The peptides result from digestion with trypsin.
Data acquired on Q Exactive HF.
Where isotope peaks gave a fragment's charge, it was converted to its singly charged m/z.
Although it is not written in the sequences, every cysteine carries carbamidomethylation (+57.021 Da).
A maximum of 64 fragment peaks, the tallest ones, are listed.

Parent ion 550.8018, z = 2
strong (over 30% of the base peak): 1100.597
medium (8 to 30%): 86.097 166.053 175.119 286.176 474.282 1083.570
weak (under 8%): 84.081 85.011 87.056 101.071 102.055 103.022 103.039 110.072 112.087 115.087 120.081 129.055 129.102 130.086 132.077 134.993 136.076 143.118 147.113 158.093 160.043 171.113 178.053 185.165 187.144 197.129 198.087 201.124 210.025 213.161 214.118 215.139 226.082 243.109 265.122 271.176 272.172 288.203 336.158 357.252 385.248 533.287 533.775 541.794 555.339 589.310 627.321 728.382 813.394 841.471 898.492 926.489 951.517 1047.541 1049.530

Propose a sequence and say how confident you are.
NQLRDWIR - 99%

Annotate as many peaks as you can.
  86.097 Imm-L/I
  87.056 a1
  101.071 Imm-Q
  112.087 Imm-R-NH3
  158.093 y1-NH3
  175.119 y1
  226.082 b2-NH3
  243.109 b2
  271.176 y2-NH3
  288.203 y2
  474.282 y3
  541.794 parent-H2O^2+
  589.310 y4
  627.321 b5
  728.382 y5-NH3
  813.394 b6
  841.471 y6-NH3
  898.492 a7
  926.489 b7
  1100.597 parent

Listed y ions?
y1, y2, y3 and y4.

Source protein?
Large ribosomal subunit protein eL22A (RPL22A, P05749, Saccharomyces cerevisiae), residues 87 to 94; it is shared, with other genes numbering 1.

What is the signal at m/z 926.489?
The ion at m/z 926.489 is b7, corresponding to the first 7 residues (NQLRDWI), charge 1+.